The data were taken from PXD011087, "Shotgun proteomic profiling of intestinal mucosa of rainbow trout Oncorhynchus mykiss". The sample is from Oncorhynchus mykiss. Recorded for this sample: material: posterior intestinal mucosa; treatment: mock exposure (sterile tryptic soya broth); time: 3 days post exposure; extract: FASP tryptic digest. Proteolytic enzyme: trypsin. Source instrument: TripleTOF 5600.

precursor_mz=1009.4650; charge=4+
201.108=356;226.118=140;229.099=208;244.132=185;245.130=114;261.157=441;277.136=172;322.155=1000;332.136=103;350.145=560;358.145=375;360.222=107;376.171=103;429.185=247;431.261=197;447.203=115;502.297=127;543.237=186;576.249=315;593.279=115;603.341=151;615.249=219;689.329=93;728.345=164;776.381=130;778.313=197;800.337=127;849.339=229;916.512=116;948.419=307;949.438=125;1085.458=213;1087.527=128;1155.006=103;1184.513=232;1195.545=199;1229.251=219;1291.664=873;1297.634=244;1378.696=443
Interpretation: YWPMEAGEYAVHVLC[+57.0215]NNEDIQHSPFMAEITAAVNK [strong]
PTMs: carbamidomethylation on C15
Calculated monoisotopic mass: 4033.8437 Da
Bond coverage: 11 of 34
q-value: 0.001
Neutral mass: 4033.831 Da
Peak labels:
| m/z | ion |
|---|---|
| 229.10 | internal-PM |
| 244.13 | y2-NH3 |
| 245.13 | internal-PF |
| 261.16 | y2 |
| 322.16 | a2 |
| 332.14 | b2-H2O |
| 350.15 | b2 |
| 360.22 | y3 |
| 429.19 | b3-H2O |
| 431.26 | y4 |
| 447.20 | b3 |
| 502.30 | y5 |
| 576.25 | internal-PFMAE |
| 603.34 | y6 |
| 689.33 | internal-PFMAEI |
| 778.31 | b6 |
| 916.51 | y9 |
| 1229.25 | y33^3 |
| 1291.66 | y12 |
| 1378.70 | y13 |